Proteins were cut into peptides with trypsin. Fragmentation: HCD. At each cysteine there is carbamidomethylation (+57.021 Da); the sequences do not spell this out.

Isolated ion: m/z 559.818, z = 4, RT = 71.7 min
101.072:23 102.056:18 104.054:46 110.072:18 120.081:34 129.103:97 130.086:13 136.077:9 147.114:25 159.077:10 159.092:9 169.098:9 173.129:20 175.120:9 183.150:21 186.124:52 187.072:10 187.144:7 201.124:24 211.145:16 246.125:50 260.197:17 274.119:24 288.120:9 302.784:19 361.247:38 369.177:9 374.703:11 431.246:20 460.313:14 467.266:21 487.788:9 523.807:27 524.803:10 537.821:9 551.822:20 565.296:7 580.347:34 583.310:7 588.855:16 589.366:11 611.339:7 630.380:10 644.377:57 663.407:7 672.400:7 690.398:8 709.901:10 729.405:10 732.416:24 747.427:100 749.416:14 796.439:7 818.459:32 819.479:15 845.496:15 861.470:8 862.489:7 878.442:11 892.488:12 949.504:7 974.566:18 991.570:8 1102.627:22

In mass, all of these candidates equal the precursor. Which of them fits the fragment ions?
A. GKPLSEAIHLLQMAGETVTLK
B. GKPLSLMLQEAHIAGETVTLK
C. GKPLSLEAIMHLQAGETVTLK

The answer is A, GKPLSEAIHLLQMAGETVTLK. The number of matched b and y ions is 14 for A, 9 for B and 9 for C.

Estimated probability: 99%
Identified fragments: 747.427 is y7; 129.103 is y1-18; 644.377 is b12^2; 186.124 is b2; 104.054 is immonium M; 361.247 is y3; 580.347 is b11^2; 818.459 is y8; 523.807 is b10^2; 147.114 is y1; 201.124 is internal LS; 101.072 is immonium Q; 467.266 is b9^2; 183.150 is internal PL-28; 173.129 is internal LS-28; 110.072 is immonium H; 102.056 is immonium E; 260.197 is y2; 211.145 is internal PL; 460.313 is y4; 130.086 is y1-17; 187.072 is internal GE; 729.405 is y7-18; 159.077 is internal GE-28; 709.901 is b13^2; 169.098 is b2-17; 288.120 is internal SEA; 690.398 is y6; 672.400 is y6-18; 611.339 is internal PLSEAI; 949.504 is y9